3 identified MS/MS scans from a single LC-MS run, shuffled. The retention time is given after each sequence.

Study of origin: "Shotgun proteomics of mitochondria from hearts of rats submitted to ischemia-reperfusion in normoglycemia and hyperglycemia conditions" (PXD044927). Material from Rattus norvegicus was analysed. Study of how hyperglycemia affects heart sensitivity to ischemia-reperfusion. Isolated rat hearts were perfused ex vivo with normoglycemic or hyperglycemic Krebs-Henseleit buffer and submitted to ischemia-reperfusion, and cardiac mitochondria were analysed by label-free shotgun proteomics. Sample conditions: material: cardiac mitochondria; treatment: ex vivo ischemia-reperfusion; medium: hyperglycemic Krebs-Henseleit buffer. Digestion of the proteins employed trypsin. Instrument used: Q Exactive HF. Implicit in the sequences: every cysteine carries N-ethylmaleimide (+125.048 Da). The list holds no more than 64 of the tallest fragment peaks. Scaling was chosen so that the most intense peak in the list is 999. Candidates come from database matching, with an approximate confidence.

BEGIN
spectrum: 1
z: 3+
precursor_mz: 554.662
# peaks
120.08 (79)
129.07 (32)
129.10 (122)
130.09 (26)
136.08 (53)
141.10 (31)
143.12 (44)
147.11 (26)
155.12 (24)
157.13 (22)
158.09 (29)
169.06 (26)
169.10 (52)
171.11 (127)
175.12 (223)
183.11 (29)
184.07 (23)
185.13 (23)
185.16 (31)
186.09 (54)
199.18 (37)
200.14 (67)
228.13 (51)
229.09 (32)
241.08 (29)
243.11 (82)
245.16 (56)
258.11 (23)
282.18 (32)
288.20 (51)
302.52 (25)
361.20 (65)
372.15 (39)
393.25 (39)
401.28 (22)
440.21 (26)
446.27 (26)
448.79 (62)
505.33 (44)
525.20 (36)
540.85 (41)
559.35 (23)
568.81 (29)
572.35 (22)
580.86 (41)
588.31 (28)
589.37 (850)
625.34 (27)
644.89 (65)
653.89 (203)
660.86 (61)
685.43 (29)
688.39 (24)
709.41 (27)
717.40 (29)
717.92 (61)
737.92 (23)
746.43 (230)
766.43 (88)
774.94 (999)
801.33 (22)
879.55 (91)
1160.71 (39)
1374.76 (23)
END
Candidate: IGGQEPALPLREIIR - 0.99
Labelled peaks: 175.12 is y1, 288.20 is y2, 401.28 is y3, 448.79 is y7++, 505.33 is y8++, 540.85 is y9++, 589.37 is y10++, 653.89 is y11++, 717.92 is y12++, 746.43 is y13++, 774.94 is y14++, 171.11 is b2, 228.13 is b3, 1374.76 is b13, 158.09 is y1-NH3, 1160.71 is y10-NH3, 580.86 is y10-NH3++, 644.89 is y11-H2O++, 709.41 is y12-NH3++, 737.92 is y13-NH3++, 766.43 is y14-NH3++, 143.12 is a2, 200.14 is a3, 141.10 is int(PA-CO), 157.13 is int(AL-CO), 169.10 is int(PA), 185.13 is int(AL), 186.09 is int(GQ), 243.11 is int(GGQ), 258.11 is int(QE), 282.18 is int(PAL), 372.15 is int(GGQE)
Eluted at 59.2 min

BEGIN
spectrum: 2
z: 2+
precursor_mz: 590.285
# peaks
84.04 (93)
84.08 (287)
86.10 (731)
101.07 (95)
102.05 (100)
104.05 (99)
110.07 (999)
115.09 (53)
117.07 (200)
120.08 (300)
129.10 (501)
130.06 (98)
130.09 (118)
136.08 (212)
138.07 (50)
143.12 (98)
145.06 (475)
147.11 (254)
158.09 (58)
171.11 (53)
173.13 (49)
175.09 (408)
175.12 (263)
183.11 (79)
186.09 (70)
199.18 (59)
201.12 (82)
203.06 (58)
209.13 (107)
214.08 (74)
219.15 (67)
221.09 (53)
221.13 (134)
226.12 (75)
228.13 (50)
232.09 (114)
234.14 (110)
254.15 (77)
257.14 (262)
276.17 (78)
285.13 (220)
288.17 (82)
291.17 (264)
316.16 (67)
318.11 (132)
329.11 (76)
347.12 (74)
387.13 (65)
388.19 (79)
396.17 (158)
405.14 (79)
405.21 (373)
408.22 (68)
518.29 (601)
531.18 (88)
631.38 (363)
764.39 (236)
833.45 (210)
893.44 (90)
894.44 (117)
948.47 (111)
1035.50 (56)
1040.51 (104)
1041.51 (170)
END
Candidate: SGSDW[Oxidation]ILNGSK - 0.90
Labelled peaks: 147.11 is y1, 234.14 is y2, 291.17 is y3, 405.21 is y4, 518.29 is y5, 631.38 is y6, 833.45 is y7, 948.47 is y8, 1035.50 is y9, 145.06 is b2, 232.09 is b3, 347.12 is b4, 129.10 is y1-H2O, 130.09 is y1-NH3, 388.19 is y4-NH3, 408.22 is y7-H2O++, 214.08 is b3-H2O, 329.11 is b4-H2O, 531.18 is b5-H2O, 117.07 is a2, 203.06 is int(SD), 228.13 is int(LN), 288.17 is int(W[Oxidation]I-CO), 316.16 is int(W[Oxidation]I), 318.11 is int(DW[Oxidation]), 387.13 is int(SDW[Oxidation]-H2O), 405.14 is int(SDW[Oxidation]), 84.08 is imm. K-NH3, 86.10 is imm. L/I
Eluted at 47.9 min

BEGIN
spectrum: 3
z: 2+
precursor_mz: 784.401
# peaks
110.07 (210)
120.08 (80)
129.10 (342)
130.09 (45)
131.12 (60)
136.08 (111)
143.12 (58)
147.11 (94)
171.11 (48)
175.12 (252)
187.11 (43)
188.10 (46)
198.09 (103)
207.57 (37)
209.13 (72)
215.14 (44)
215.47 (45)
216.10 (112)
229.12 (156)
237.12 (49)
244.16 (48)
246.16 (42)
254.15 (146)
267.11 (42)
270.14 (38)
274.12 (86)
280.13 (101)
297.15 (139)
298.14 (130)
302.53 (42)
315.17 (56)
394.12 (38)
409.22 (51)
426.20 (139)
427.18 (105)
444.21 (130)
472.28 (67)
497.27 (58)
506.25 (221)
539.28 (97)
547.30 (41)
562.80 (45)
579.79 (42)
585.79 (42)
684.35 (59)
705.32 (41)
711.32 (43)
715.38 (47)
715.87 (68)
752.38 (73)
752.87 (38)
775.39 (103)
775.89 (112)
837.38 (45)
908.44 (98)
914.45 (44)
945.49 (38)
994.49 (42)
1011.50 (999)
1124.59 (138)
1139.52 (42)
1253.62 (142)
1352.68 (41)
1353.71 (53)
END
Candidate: QSVELPETHQMLR - 0.99
Labelled peaks: 175.12 is y1, 547.30 is y4, 684.35 is y5, 914.45 is y7, 1011.50 is y8, 506.25 is y8++, 1124.59 is y9, 562.80 is y9++, 1253.62 is y10, 1352.68 is y11, 216.10 is b2, 315.17 is b3, 444.21 is b4, 994.49 is y8-NH3, 198.09 is b2-H2O, 297.15 is b3-H2O, 298.14 is b3-NH3, 426.20 is b4-H2O, 427.18 is b4-NH3, 539.28 is b5-H2O, 188.10 is a2, 775.39 is precursor-H2O++, 775.89 is precursor-NH3++, 187.11 is int(SV), 229.12 is int(VE), 110.07 is imm. H
Eluted at 39.5 min